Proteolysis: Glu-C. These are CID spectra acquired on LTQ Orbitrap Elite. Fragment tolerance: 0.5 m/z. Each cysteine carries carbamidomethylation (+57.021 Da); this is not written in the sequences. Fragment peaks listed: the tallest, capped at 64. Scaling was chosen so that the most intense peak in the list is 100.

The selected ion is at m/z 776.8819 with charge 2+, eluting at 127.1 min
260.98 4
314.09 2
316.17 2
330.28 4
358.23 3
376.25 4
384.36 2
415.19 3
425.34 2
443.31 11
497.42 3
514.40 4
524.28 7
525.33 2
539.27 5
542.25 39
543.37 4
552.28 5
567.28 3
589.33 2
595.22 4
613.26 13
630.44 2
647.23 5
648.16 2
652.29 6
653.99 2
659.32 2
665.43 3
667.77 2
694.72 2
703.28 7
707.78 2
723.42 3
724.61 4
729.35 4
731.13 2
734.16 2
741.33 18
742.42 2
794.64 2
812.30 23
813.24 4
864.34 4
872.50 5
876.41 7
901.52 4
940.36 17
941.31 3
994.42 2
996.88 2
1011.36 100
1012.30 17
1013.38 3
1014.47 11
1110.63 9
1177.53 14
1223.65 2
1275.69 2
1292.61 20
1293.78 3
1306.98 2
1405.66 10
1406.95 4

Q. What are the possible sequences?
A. TDLLVAQCLYDLE
Confidence: almost certain, 99%

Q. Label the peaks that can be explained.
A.
y2 260.98
y3 376.25
a4 415.19
b4 443.31
a5 514.40
b5-H2O 524.28
b5-H2O 13C 525.33
y4 539.27
b5 542.25
b5 13C 543.37
b6-H2O 595.22
b6 613.26
y5 652.29
b7-H2O 723.42
b7 741.33
b7 13C 742.42
y6 812.30
y6 13C 813.24
b8 901.52
y7 940.36
y7 13C 941.31
y8 1011.36
y8 13C 1012.30
b9 1014.47
y9 1110.63
b10 1177.53
y10 1223.65
b11 1292.61
b11 13C 1293.78
b12 1405.66

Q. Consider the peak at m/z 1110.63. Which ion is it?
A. You are looking at y9 at m/z 1110.63, which corresponds to the last 9 residues (VAQCLYDLE), charge 1+.